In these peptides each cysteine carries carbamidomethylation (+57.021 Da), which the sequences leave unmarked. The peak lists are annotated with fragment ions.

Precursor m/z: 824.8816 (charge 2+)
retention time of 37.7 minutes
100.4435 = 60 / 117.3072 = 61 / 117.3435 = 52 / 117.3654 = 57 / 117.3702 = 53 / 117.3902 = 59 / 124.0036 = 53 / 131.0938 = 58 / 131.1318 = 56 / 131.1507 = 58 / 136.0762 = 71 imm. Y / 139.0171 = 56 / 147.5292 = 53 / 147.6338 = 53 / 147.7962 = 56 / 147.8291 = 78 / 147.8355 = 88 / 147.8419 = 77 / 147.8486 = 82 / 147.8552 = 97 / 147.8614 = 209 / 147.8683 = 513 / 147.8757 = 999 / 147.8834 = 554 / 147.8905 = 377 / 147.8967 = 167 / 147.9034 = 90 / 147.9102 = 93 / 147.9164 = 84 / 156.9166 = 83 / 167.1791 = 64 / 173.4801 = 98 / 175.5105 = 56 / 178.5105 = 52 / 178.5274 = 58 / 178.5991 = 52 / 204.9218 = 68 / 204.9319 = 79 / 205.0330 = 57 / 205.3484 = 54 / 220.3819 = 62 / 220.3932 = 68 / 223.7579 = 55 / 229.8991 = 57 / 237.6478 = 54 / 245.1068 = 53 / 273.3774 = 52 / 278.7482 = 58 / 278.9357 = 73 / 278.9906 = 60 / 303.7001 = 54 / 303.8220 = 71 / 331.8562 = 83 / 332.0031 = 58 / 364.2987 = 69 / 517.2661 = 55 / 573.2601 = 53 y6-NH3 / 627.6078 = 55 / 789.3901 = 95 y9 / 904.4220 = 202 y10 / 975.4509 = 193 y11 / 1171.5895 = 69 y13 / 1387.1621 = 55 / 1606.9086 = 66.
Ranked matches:
#1 AAYDGPVADAAGSDGGVR: 0.60
#2 something else: 0.40

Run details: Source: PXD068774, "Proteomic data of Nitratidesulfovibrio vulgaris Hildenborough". Sample species: Nitratidesulfovibrio vulgaris str. Hildenborough. The sample: strain: Hildenborough DSM 644; material: whole cell pellet; treatment: no sulfamethoxazole; dose: 0 µM; medium: hydrogen, acetate, sulfate; time: day 31, late stationary phase; extract: tryptic digest of crude extract. Proteolytic enzyme: trypsin. Note that the data were acquired on Orbitrap Fusion with HCD fragmentation.